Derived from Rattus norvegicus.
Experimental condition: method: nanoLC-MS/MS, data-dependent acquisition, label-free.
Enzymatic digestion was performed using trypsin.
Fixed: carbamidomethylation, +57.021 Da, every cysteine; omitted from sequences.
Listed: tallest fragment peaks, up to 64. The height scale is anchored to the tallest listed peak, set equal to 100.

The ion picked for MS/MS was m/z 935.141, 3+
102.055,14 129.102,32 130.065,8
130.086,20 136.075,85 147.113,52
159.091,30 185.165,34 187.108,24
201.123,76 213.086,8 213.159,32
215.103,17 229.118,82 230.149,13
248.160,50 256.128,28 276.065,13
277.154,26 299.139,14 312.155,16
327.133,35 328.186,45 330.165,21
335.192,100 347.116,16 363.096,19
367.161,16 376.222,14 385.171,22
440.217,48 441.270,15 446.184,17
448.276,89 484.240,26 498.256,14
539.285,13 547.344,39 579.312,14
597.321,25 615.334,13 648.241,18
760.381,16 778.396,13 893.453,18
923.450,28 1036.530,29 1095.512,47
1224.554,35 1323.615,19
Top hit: VETATIYYLVLDVVESDCWVLSTK
Assignment confidence: very strong
Intensity explained: 89%
From protein: Histidine-rich glycoprotein (Hrg, Q99PS8)
Position in protein: 61-84
Measured neutral mass: 2802.401 Da
Order not fixed by the main ion series: V1-E2, A4-I6, Y8-V13, S16-D17, C18-W19
Matched peaks: imm. E = 102.055; y1-18 = 129.102; y1-17 = 130.086; imm. Y = 136.075; y1 = 147.113; internal LV-28 = 185.165; internal DV-28 = 187.108; a2 = 201.123; internal LV = 213.159; internal DV = 215.103; b2 = 229.118; y2-18 = 230.149; y2 = 248.160; internal DC = 276.065; internal IY = 277.154; internal YY-28 = 299.139; b3-18 = 312.155; internal YY = 327.133; internal VLD = 328.186; b3 = 330.165; y3 = 335.192; internal CW = 347.116; internal SDC = 363.096; internal YLV = 376.222; internal IYY = 440.217; internal LVLD = 441.270; internal CWV = 446.184; y4 = 448.276; b5-18 = 484.240; internal YYLV = 539.285; y5 = 547.344; b6-18 = 597.321; b6 = 615.334; b7-18 = 760.381; b7 = 778.396; y7 = 893.453; b8-18 = 923.450; b9-18 = 1036.530; y9 = 1095.512; y10 = 1224.554; y11 = 1323.615